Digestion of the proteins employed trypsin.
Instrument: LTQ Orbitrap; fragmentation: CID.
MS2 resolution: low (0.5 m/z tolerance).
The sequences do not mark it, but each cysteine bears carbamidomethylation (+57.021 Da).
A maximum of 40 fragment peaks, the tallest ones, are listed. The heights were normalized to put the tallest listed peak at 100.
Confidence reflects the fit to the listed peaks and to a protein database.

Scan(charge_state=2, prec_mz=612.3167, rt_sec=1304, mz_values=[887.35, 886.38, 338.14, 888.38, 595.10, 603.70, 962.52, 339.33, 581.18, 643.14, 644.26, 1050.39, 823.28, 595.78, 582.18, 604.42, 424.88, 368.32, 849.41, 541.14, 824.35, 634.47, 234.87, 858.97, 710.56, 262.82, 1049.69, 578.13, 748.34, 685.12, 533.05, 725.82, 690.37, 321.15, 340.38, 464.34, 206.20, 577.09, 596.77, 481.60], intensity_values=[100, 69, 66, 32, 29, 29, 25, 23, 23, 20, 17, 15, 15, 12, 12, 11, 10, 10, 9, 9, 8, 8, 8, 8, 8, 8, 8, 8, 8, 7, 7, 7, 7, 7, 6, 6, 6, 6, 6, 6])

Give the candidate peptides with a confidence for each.
MLRIEGGEYR, 0.99

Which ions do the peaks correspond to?
321.15 [y2-17]; 338.14 [y2]; 581.18 [y5]; 823.28 [y7]; 824.35 [y7 M+1]; 886.38 [b8]

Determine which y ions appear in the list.
y2, y5 and y7.

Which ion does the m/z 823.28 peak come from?
Ion y7 is the peak at m/z 823.28: the last 7 residues (IEGGEYR), charge 1+.